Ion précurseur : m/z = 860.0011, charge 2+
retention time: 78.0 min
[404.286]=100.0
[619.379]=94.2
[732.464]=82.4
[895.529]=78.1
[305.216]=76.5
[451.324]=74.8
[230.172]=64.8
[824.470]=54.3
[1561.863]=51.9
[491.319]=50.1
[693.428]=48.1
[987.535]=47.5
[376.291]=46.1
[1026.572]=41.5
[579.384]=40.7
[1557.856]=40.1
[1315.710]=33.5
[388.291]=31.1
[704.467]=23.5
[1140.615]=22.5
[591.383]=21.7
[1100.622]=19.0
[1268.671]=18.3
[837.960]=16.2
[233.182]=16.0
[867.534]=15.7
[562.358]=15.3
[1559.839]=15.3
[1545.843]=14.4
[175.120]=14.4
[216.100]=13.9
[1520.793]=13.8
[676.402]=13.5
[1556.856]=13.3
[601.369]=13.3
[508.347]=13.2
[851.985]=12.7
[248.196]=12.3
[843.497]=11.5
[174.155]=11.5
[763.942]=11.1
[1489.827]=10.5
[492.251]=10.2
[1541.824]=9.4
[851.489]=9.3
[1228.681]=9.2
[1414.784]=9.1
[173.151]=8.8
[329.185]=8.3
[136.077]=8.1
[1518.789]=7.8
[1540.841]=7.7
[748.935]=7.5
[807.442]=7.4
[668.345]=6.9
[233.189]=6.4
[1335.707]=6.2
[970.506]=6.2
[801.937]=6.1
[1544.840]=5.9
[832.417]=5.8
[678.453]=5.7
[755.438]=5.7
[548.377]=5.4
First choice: [TMTpro]-VSQLYMNQK[TMTpro]
Assignment confidence: firm, 99%
Modifications: a TMTpro tag on the N-terminus and a TMTpro tag on K9; Mass error: +11.3 ppm; Intensity explained: 71%; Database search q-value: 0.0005
Fragment matches: Y immonium at 136.077, int(SQ) at 216.100, whole tag at 305.216, int(SQL) at 329.185, a1+ at 376.291, b1+ at 404.286, y1+ at 451.324, b2+ at 491.319, int(SQLY) at 492.251, y2-NH3+ at 562.358, y2+ at 579.384, a3+ at 591.383, b3-H2O+ at 601.369, b3+ at 619.379, y3-NH3+ at 676.402, y3+ at 693.428, a4+ at 704.467, b4+ at 732.464, y4-NH3+ at 807.442, y4+ at 824.470, parent-NH3++ at 851.489, parent-NH3++ isotope at 851.985, a5+ at 867.534, b5+ at 895.529, y5-NH3+ at 970.506, y5+ at 987.535, b6+ at 1026.572, y6+ at 1100.622, b7+ at 1140.615, y7+ at 1228.681, b8+ at 1268.671, y8+ at 1315.710

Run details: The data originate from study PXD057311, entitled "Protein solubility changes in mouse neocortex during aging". Derived from Mus musculus. The study examines how protein solubility changes in mouse neocortex during aging, profiling the insoluble proteome (insolubilome) as a readout of proteostasis. Neocortex tissue fractions from mice of different ages were labelled with 18-plex TMT, pooled and fractionated, so every run contains all conditions. Recorded for this sample: run type: fraction series; material: neocortex; fraction: basic pH fraction 20. Peptides were generated by digestion with trypsin. Run on Orbitrap Exploris 480, fragmented with HCD.